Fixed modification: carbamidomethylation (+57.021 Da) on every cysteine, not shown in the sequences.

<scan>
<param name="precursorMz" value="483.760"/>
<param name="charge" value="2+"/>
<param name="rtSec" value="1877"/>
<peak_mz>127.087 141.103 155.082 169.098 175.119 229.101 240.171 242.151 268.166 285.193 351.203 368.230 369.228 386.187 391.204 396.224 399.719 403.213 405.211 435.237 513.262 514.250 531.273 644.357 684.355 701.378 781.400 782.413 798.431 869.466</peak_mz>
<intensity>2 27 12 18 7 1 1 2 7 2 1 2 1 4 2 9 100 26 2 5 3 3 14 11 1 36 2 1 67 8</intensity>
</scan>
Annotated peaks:
m/z 127.087: internal PG-28
m/z 141.103: a2
m/z 155.082: internal PG
m/z 169.098: b2
m/z 175.119: y1
m/z 229.101: internal PM
m/z 242.151: internal LQ
m/z 268.166: internal PGL
m/z 386.187: y3-17
m/z 391.204: y7-17(2+)
m/z 396.224: internal PGLQ
m/z 399.719: y7(2+)
m/z 403.213: y3
m/z 435.237: y8(2+)
m/z 513.262: y4-18
m/z 514.250: y4-17
m/z 531.273: y4
m/z 644.357: y5
m/z 684.355: y6-17
m/z 701.378: y6
m/z 781.400: y7-17
m/z 798.431: y7
m/z 869.466: y8
Rank 1: PAPGLQPMR, probability 90%
Molecular formula: C42H71N13O11S
Intensity explained: 97%
Bond coverage: 7 of 8
Protein: Fos-related antigen 2 (FOSL2, P15408)
Precursor neutral mass: 965.505 Da
Order taken from the database: P7-M8

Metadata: Species of origin: Homo sapiens. The fragmentation method was HCD.